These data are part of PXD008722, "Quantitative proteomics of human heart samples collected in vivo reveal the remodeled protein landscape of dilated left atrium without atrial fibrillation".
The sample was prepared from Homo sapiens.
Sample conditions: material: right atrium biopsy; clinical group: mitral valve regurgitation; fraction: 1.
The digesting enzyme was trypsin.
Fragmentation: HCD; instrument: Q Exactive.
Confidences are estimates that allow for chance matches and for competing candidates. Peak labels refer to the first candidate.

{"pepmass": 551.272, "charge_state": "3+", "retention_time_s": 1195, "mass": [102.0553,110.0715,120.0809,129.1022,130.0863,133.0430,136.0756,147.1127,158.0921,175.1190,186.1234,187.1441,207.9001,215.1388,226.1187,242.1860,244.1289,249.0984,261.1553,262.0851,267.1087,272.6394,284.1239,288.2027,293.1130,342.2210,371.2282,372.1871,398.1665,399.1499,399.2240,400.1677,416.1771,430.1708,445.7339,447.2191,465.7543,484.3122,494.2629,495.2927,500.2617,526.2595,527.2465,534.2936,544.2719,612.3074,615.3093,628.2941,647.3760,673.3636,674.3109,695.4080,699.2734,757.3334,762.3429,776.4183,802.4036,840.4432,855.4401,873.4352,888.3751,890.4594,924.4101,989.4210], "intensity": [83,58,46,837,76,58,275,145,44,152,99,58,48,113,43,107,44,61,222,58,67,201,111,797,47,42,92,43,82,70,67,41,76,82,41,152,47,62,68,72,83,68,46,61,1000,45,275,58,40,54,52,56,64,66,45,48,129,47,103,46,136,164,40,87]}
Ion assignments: {"y1": 147.1127, "y2": 261.1553, "y4": 447.2191, "y5": 544.2719, "y5++": 272.6394, "y6": 615.3093, "y7": 762.3429, "b2": 242.1860, "b3": 371.2282, "b4": 484.3122, "b5": 647.3760, "b6": 776.4183, "b7": 890.4594, "b7++": 445.7339, "y1-H2O": 129.1022, "y1-NH3": 130.0863, "y2-NH3": 244.1289, "y3-H2O": 372.1871, "y5-H2O": 526.2595, "y5-NH3": 527.2465, "b7-NH3": 873.4352, "int. APG": 226.1187, "int. NM(ox)": 262.0851, "int. PGE": 284.1239, "int. YE": 293.1130, "int. PGEN": 398.1665, "int. KEIY": 534.2936, "Imm-E": 102.0553, "Imm-Y": 136.0756}
Top hit: LKEIYENM(ox)APGENK, probability 99%
Formula: C71H114N18O25S | Calculated monoisotopic mass: 1650.7923 Da | Share of listed intensity explained: 59% | Bond coverage: 11 of 13 | Protein: 26S proteasome non-ATPase regulatory subunit 2 (PSMD2, Q13200) | Protein positions: 106-119 | Neutral mass: 1650.794 Da | Stretches of unproven order: L1-K2, G11-E12